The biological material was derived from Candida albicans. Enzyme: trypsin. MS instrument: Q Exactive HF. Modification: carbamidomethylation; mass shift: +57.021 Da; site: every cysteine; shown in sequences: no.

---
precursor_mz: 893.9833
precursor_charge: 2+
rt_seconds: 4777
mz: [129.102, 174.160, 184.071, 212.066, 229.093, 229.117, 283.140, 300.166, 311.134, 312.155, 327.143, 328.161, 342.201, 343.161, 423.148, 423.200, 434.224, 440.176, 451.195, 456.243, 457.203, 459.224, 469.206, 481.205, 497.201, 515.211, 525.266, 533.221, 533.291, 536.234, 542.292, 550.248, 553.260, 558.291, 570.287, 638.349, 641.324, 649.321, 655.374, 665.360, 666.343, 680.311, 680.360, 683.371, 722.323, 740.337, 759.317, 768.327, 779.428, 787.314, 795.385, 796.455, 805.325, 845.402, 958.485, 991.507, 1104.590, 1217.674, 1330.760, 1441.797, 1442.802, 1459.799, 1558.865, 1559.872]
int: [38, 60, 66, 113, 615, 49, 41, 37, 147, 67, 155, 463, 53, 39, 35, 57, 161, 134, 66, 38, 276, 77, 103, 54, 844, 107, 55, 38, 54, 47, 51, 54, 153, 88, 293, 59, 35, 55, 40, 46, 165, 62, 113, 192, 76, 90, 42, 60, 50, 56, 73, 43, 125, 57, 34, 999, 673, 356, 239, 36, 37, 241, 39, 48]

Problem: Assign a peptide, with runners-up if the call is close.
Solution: NNVELILPVDFVTADK [very high]

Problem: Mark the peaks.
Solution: 434.224: y4, 533.291: y5, 680.360: y6, 795.385: y7, 991.507: y9, 1104.590: y10, 1217.674: y11, 1330.760: y12, 1459.799: y13, 1558.865: y14, 229.093: b2, 328.161: b3, 457.203: b4, 570.287: b5, 683.371: b6, 796.455: b7, 129.102: y1-H2O, 1441.797: y13-H2O, 212.066: b2-NH3, 311.134: b3-NH3, 440.176: b4-NH3, 553.260: b5-NH3, 665.360: b6-H2O, 666.343: b6-NH3, 779.428: b7-NH3, 300.166: a3, 542.292: a5, 655.374: a6, 229.117: int VE, 312.155: int PVD, 342.201: int VEL, 343.161: int NVE, 456.243: int NVEL, 459.224: int PVDF, 558.291: int PVDFV, 1442.802: y13-H2O 13C, 1559.872: y14 13C

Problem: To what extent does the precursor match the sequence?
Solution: m/z (calc) = 893.9829; error = +0.4 ppm.

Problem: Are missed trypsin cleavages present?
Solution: Missed sites: 0.

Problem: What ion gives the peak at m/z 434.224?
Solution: The peak at m/z 434.224 is the ion y4, which here means the last 4 residues (TADK), charge 1+.